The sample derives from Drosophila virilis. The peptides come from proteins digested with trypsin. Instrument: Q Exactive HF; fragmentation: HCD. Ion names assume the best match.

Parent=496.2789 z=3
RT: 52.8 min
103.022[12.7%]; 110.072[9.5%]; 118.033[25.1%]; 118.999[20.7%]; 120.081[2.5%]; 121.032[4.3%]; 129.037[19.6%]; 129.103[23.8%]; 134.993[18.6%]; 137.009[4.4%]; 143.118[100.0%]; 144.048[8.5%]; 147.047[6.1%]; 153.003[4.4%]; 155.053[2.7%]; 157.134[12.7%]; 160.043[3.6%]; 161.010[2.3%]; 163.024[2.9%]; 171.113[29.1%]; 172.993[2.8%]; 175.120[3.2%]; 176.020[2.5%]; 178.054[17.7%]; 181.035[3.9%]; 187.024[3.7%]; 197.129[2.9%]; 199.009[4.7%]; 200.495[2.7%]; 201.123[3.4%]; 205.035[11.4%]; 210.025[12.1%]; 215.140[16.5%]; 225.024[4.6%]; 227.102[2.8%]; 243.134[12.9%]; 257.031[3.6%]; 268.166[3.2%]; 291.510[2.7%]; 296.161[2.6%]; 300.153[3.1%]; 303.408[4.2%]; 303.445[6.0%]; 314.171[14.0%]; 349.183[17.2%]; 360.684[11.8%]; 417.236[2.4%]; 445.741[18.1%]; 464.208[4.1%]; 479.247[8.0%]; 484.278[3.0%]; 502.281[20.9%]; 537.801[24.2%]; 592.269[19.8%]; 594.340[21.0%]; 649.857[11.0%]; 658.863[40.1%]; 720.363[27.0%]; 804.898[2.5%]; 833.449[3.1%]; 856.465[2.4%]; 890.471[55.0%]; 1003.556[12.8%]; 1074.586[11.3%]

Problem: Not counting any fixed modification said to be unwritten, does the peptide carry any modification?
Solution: No, none.

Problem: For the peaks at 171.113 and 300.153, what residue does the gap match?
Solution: Taking the difference yields 129.040, in agreement with glutamate (E), residue mass 129.043.

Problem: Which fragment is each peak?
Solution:
175.120: y1
349.183: y3
464.208: y4
592.269: y5
720.363: y6
360.684: y6++
833.449: y7
890.471: y8
445.741: y8++
1003.556: y9
502.281: y9++
1074.586: y10
537.801: y10++
594.340: y11++
658.863: y12++
171.113: b2
300.153: b3
484.278: b5
649.857: y12-H2O++
143.118: a2
215.140: int(EL-CO)
243.134: int(EL)
296.161: int(ELA-H2O)
314.171: int(ELA)

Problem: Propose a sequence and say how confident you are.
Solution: AVELAIGIKQDSSR - 99%

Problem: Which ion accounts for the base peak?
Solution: The ion observed at m/z 143.118 is a2. It represents the first 2 residues (AV), charge 1+, minus CO.

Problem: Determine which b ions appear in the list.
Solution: b2, b3 and b5.

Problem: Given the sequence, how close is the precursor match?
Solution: The mass error is -0.2 ppm, as the calculated m/z is 496.2790.

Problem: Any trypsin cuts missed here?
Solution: 1, on the C-terminal side of K9.